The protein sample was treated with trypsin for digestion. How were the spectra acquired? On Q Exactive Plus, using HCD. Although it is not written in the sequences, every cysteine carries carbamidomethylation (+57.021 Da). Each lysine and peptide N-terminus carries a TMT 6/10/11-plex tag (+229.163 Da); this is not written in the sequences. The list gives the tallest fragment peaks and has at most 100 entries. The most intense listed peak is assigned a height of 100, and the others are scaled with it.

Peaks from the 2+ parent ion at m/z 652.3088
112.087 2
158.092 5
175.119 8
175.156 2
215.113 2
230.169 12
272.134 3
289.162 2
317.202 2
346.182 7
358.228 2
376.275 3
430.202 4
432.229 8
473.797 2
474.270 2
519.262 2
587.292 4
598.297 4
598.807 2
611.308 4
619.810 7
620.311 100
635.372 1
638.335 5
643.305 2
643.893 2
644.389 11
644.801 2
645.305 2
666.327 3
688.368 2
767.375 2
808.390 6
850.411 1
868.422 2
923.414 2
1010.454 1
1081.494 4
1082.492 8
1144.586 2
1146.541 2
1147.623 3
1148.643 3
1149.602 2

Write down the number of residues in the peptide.
Peptide length = 10 residues.

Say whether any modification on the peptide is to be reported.
Yes. What should be reported: oxidation on M7.

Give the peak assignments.
y1 +R 175.119, y3 +GG 289.162, b1 +S 317.202, b2 +D 432.229, b3 +S 519.262, b4 +F 666.327, b5 +T 767.375, b6 +T 868.422, y1-NH3 158.092, y2-NH3 215.113, y3-NH3 272.134, y8-CH4SO 808.390, y9-CH4SO 923.414, b6-H2O 850.411, a4 638.335, prec-CH4SO++ 620.311, prec-H2O++ 643.305, imm(R-NH3) 112.087, whole tag 230.169

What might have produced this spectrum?
SDSFTTM(+15.99)GGR - 0.99

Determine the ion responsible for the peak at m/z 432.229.
m/z 432.229 is labelled b2, which refers to the first 2 residues (SD), charge 1+.

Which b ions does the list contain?
b1, b2, b3, b4, b5 and b6.

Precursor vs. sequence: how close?
The expected m/z is 652.3111, making the error -3.6 ppm.

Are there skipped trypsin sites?
Missed sites: 0.